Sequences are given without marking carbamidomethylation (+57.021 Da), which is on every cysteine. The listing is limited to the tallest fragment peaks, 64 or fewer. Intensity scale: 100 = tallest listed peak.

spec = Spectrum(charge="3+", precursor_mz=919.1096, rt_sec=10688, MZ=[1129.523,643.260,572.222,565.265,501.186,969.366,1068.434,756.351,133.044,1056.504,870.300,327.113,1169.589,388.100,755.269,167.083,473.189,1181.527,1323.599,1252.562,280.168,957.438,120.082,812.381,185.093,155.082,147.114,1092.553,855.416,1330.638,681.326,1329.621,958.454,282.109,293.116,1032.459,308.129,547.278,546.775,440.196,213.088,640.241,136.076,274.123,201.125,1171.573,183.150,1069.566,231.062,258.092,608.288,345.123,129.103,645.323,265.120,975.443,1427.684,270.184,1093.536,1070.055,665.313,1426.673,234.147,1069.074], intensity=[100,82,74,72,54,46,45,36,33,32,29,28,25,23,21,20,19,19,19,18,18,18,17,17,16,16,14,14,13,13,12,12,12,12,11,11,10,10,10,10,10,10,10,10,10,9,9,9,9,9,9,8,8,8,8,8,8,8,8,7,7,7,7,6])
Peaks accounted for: [(120.082, "imm(F)"), (129.103, "y1-H2O"), (133.044, "imm(C(cam))"), (136.076, "imm(Y)"), (147.114, "y1"), (201.125, "b2"), (234.147, "y2"), (327.113, "internal CPS-H2O"), (345.123, "internal CPS"), (565.265, "y11++"), (608.288, "y6"), (665.313, "b11++"), (681.326, "b6"), (812.381, "y8"), (957.438, "b8"), (975.443, "y9"), (1032.459, "y10"), (1056.504, "b9"), (1129.523, "y11"), (1169.589, "b10"), (1329.621, "b11"), (1426.673, "b12"), (1427.684, "b12 isotope")]
Peptide call: LSDEHVFEVICPSIPGYGFSEASSK, 99%
Calculated monoisotopic mass: 2754.2847 Da
Intensity explained: 37%
Cleavages seen: 14 of 24
From protein: Epoxide hydrolase 1 (EPHX1, P07099)
Location: 172-196
Protein's organism: Homo sapiens

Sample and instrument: This sample is of Homo sapiens origin. Sample conditions: method: Q Exactive, LC-MS/MS. The fragments were produced by HCD.